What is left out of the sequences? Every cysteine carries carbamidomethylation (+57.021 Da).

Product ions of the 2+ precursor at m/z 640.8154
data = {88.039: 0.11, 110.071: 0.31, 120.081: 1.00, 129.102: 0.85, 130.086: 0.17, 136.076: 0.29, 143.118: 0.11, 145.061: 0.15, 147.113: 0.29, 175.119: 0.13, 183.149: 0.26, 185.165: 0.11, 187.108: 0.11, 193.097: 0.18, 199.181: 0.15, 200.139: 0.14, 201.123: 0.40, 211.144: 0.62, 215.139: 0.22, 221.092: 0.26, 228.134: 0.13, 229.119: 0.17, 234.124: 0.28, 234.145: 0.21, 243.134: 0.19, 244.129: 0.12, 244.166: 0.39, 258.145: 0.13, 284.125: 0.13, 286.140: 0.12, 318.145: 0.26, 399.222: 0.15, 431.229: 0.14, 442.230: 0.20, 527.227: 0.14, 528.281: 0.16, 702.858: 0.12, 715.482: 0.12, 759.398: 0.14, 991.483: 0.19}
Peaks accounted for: none made
Peptide call: none found
Precursor neutral mass: 1279.616 Da

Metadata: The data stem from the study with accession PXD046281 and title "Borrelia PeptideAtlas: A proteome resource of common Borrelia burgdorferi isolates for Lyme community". Source species: Borreliella burgdorferi.